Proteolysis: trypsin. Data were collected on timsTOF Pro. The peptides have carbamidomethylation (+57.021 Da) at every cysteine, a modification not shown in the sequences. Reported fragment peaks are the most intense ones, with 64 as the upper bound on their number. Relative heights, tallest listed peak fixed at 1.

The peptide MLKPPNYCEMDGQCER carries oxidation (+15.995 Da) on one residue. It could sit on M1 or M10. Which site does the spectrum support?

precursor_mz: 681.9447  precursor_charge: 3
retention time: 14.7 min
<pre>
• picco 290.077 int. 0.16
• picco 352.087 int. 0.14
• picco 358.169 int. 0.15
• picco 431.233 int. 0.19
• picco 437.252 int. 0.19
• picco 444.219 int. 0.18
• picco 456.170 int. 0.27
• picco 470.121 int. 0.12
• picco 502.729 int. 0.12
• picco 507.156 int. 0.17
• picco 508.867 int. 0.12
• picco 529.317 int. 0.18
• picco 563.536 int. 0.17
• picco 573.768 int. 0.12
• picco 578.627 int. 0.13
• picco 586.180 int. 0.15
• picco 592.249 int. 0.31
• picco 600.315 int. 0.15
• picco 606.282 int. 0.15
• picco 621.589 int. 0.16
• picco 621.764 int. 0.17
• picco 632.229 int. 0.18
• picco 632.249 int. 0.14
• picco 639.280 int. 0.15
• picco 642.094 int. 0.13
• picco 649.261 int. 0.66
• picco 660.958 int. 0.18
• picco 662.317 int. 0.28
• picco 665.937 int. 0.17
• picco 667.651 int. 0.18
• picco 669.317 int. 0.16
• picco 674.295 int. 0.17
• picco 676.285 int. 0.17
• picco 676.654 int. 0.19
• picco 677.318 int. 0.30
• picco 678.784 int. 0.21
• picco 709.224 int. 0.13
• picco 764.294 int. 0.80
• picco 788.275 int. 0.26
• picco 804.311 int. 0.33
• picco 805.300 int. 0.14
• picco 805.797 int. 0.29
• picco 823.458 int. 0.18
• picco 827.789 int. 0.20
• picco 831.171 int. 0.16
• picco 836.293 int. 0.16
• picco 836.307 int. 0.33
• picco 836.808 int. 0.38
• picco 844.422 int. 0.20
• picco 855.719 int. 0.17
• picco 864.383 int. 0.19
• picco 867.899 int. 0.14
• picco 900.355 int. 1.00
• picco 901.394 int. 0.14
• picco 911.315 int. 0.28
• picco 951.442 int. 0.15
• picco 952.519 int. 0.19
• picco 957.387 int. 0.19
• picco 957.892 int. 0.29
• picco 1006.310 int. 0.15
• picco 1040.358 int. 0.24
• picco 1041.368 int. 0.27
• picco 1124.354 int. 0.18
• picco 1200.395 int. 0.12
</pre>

Supporting ion data: y13^2 at 836.307, y14^2 at 900.355 and y7 at 911.315. Fit: M10, not M1. The modification resides on M10; written in full, MLKPPNYCEM[Oxidation]DGQCER.

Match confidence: 99%
Fragment ions:
y7^2	456.170
b8^2	502.729
y4	592.249
y5-NH3	632.249
y5	649.261
parent-NH3^3	676.285
y6	764.294
y13-CH4SO^2	804.311
y13-NH3^2	827.789
y13^2	836.307
y13^2 isotope	836.808
b7	844.422
y14^2	900.355
y7	911.315
y8	1040.358
y8 isotope	1041.368
y9	1200.395